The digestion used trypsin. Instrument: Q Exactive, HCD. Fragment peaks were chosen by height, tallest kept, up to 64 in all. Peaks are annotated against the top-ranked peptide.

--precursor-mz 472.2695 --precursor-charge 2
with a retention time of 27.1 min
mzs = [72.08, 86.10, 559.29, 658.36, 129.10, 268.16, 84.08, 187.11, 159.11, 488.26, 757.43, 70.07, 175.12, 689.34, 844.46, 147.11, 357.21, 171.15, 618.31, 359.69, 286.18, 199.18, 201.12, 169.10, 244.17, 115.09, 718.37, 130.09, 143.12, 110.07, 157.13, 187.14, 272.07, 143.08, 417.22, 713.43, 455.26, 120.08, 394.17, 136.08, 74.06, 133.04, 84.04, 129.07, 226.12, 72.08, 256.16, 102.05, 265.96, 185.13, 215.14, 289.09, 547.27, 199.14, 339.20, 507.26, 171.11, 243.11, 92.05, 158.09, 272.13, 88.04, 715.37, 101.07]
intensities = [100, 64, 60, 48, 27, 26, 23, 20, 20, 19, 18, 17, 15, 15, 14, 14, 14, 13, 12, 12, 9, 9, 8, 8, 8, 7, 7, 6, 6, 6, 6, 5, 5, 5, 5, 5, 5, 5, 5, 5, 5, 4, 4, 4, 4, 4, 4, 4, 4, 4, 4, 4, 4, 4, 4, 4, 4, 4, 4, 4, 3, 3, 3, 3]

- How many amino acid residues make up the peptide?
  The peptide has 9 residues.

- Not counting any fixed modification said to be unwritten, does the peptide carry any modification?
  Nope.

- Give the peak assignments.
    175.12 y1 +R
  417.22 y3 +QN
  488.26 y4 +A
  559.29 y5 +A
  658.36 y6 +V
  757.43 y7 +V
  844.46 y8 +S
  187.11 b2 +VS
  286.18 b3 +V
  158.09 y1-NH3
  272.13 y2-NH3
  169.10 b2-H2O
  268.16 b3-H2O
  159.11 a2
  115.09 int(AA-CO)
  143.08 int(AA)
  143.12 int(VA-CO)
  171.11 int(VA)
  171.15 int(VV-CO)
  199.14 int(VV)
  243.11 int(QN)
  357.21 int(SVVA)
  72.08 immonium V
  84.04 immonium Q-NH3
  101.07 immonium Q

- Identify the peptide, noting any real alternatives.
  VSVVAAQNR
Conf.: 99%

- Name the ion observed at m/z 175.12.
  That's y1 at m/z 175.12, in other words the last residue (R), charge 1+.

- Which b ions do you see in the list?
  b2 and b3.

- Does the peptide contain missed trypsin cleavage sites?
  None present.